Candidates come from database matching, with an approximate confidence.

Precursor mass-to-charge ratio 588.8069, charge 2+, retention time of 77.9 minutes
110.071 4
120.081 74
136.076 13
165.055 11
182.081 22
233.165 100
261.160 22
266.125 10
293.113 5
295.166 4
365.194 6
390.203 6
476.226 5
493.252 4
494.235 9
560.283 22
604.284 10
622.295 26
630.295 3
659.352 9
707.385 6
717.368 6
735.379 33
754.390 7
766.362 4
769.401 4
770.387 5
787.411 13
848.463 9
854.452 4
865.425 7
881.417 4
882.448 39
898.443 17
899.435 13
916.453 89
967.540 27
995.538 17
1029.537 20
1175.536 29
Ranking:
1. FLEQVHQLY: almost certain, 99%
Mods: none
Mass error: +1.5 ppm
Share of listed intensity explained: 78%
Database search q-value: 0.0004
Taxon: Homo sapiens
Peaks accounted for:
182.081	y1
295.166	y2
560.283	y4
659.352	y5
787.411	y6
916.453	y7
1029.537	y8
261.160	b2
390.203	b3
754.390	b6
882.448	b7
995.538	b8
770.387	y6-NH3
898.443	y7-H2O
899.435	y7-NH3
865.425	b7-NH3
233.165	a2
854.452	a7
967.540	a8
266.125	int. HQ
365.194	int. QVH
493.252	int. QVHQ
494.235	int. EQVH
110.071	immonium H
120.081	immonium F
136.076	immonium Y

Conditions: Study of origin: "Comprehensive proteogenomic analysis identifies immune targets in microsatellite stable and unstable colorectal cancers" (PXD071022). Taxonomy: Homo sapiens. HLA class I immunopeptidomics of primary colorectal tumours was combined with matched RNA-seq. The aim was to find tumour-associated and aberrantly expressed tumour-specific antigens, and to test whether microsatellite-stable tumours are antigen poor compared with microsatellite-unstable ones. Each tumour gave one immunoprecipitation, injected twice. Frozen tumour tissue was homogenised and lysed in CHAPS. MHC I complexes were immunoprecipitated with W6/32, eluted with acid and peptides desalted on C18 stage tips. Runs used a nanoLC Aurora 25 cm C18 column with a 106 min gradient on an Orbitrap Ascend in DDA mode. Sample conditions: material: primary tumor tissue (colon); clinical group: colorectal adenocarcinoma; extract: HLA class I peptides (W6/32 immunoprecipitation). Measurement was carried out with no protease digestion. The instrument used was Orbitrap Ascend.